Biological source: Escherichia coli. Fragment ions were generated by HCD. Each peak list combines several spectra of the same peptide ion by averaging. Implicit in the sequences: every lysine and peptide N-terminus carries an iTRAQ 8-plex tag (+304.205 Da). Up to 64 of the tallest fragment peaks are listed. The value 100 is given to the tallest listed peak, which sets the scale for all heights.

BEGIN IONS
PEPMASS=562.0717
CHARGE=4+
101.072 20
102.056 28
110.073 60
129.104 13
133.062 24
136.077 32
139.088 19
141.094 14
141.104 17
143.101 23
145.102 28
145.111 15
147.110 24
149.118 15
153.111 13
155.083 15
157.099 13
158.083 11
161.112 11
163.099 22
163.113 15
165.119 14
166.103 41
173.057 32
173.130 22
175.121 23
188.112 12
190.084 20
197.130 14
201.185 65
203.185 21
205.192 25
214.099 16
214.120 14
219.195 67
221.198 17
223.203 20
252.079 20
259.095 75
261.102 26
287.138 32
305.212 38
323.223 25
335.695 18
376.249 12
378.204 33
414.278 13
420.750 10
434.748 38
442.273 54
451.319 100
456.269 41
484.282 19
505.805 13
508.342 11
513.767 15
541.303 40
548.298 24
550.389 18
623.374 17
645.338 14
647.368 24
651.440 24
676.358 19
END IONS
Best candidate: HPSEIVNVGDEITVK
Conf.: 0.99
PTMs: only the fixed ones
Formula: C85[13C]14H165N25[15N]2O31
Calculated monoisotopic mass: 2244.2575 Da
Share of listed intensity explained: 29%
Bond coverage: 8 of 14
From protein: Small ribosomal subunit protein bS1 (rpsA, P0AG67)
Species: Escherichia coli
Order not shown by the fragments: P2-E4, V8-I12
Identified fragments:
ion	m/z
E immonium	102.06
H immonium	110.07
whole tag	305.21
b4²⁺	378.20
a1	414.28
b5²⁺	434.75
b1	442.27
y1	451.32
b6²⁺	484.28
b7²⁺	541.30
y2	550.39
y3	651.44